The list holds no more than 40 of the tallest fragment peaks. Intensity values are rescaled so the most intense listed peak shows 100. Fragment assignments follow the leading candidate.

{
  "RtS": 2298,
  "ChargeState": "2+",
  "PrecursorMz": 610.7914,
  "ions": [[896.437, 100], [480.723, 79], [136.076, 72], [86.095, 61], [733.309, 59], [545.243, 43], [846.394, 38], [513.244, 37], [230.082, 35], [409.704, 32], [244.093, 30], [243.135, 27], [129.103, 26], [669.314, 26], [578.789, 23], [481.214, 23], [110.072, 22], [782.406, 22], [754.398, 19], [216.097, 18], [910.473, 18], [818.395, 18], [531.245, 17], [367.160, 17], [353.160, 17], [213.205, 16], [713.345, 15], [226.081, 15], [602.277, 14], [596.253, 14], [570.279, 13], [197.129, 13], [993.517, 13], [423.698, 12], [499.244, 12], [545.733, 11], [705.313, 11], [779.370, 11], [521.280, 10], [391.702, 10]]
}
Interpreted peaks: y7 (910.47) | b4 (596.25) | b5 +H (733.31) | b5++ (367.16) | b6 +I (846.39) | b6++ (423.70) | b7++ +N (480.72) | b8++ +E (545.24) | y2-H2O (243.14) | y8-CH4SO (993.52) | b5-CH4SO (669.31) | b7-CH4SO (896.44) | a5 (705.31) | a6 (818.40) | p-CH4SO++ (578.79) | p-NH3++ (602.28) | int NE-CO (216.10) | int NE-H2O (226.08) | int NE (244.09) | immonium L/I (86.10) | immonium H (110.07) | immonium Y (136.08)
Proposed peptides:
  YM[Oxidation]ERHINEI | 0.99
Modified residues: oxidation on M2
Formula: C52H81N15O17S
Monoisotopic mass: 1219.5656 Da
Mass error: +2.2 ppm
Explained intensity: 68%
From protein: Enhancer of filamentation 1 (NEDD9, Q14511)
Protein positions: 440-448
Neutral mass: 1219.568 Da
Order not fixed by the main ion series: Y1-M2, E3-R4

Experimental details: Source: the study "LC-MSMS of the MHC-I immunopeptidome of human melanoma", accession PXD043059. The specimen is from Homo sapiens. Experimental condition: extract: MHC class I immunoprecipitated peptides. No protease digestion was performed before the peptides were measured. Which instrument? orbitrap.